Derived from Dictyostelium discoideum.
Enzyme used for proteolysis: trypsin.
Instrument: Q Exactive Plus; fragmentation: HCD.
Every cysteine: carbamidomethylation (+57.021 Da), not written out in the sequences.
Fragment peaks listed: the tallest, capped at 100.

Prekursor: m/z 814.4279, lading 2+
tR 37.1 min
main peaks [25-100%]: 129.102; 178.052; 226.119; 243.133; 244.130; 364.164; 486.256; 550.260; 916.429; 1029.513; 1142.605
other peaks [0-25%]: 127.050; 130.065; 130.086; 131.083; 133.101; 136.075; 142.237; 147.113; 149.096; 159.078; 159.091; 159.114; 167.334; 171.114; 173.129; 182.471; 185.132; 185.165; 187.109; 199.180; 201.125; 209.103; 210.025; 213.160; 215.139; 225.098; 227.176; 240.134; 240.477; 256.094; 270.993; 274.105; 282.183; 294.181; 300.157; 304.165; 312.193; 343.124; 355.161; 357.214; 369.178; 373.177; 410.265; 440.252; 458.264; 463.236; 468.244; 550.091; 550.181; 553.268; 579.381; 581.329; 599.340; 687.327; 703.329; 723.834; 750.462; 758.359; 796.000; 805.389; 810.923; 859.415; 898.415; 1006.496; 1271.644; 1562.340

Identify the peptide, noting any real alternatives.
1. GSVLEILGTAHSVGCK: 99%

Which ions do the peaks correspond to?
y1 +K	147.113
y3 +GC	364.164
y4 +V	463.236
y5 +S	550.260
y6 +H	687.327
y7 +A	758.359
y8 +T	859.415
y9 +G	916.429
y10 +L	1029.513
y11 +I	1142.605
y12 +E	1271.644
b3 +GSV	244.130
b4 +L	357.214
b5 +E	486.256
b6 +I	599.340
y1-18	129.102
y1-17	130.086
y9-18	898.415
b2-18	127.050
b3-18	226.119
b5-18	468.244
b6-18	581.329
a5	458.264
int GT-28	131.083
int GT	159.078
int SV-28	159.114
int LG	171.114
int VL-28	185.165
int SV	187.109
int IL-28	199.180
int AH	209.103
int VL	213.160
int LE-28	215.139
int HS	225.098
int IL	227.176
int LE	243.133